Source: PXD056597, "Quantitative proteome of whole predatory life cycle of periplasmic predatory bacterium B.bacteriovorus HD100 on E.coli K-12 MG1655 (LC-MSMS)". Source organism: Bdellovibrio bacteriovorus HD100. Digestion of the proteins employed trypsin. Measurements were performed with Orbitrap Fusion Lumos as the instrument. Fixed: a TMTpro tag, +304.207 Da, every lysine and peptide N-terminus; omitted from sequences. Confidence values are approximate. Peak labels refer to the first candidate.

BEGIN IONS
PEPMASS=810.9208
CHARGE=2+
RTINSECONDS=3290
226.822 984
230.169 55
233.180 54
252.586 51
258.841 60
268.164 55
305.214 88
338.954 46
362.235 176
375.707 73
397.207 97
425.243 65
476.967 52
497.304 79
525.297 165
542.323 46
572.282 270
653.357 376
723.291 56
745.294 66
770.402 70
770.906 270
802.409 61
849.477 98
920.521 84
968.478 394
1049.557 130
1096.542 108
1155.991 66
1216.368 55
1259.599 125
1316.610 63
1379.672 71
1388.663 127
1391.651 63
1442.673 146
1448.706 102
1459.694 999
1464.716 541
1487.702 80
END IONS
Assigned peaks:
268.16,internal-PVA
305.21,whole tag
362.24,b1+
397.21,internal-PVAE
497.30,a2+
525.30,b2+
572.28,y4+
653.36,b3+
802.41,parent-NH3++
849.48,b5+
920.52,b6+
968.48,y8+
1049.56,b7+
1096.54,y9+
1259.60,y10+
Top candidate: GYQPVAEYAYR (secure, 99%)
Mods: only the fixed ones; Elemental formula: C69[13C]7H110N16[15N]2O21; Calculated monoisotopic mass: 1619.8268 Da; Explained intensity: 35%; Cleavages seen: 6 of 10; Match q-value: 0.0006; From protein: Phytase-like domain-containing protein (Bd3293, Q6MI76); Organism: Bdellovibrio bacteriovorus; Precursor neutral mass: 1619.827 Da